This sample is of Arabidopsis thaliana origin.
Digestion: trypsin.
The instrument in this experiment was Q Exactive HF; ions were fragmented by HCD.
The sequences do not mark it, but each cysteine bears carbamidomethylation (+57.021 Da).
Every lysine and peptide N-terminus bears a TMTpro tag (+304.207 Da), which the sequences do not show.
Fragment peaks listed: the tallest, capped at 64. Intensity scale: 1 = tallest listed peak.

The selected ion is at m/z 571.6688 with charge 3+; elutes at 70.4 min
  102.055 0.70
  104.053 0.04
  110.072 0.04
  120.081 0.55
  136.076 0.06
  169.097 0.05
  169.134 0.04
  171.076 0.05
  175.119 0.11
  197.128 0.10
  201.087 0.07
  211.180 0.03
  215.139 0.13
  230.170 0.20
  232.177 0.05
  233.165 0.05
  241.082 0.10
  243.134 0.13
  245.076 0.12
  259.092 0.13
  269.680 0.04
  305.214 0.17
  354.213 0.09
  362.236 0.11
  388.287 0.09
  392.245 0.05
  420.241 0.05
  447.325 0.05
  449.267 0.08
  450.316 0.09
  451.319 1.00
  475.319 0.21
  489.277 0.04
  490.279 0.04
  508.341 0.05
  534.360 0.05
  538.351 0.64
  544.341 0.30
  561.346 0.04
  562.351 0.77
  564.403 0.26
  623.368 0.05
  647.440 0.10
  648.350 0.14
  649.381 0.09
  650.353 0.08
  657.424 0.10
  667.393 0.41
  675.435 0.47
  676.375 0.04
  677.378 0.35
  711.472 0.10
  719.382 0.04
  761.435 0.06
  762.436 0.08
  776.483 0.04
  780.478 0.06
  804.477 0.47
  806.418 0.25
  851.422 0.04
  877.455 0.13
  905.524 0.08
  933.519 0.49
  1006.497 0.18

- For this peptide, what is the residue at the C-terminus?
  Lysine, symbol K.

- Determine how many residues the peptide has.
  10 residues.

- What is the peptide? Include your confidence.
  GLSLEEIESK
Probability: 99%

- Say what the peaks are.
  102.055 is imm(E); 215.139 is LE-CO internal; 241.082 is EE-H2O internal; 243.134 is LE internal; 259.092 is EE internal; 269.680 is y2++; 305.214 is intact tag; 362.236 is b1; 447.325 is a2; 451.319 is y1; 475.319 is b2; 534.360 is a3; 538.351 is y2; 544.341 is b3-H2O; 562.351 is b3; 647.440 is a4; 649.381 is y3-H2O; 657.424 is b4-H2O; 667.393 is y3; 675.435 is b4; 776.483 is a5; 780.478 is y4; 804.477 is b5; 905.524 is a6; 933.519 is b6

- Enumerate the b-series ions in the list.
  b1, b2, b3, b4, b5 and b6.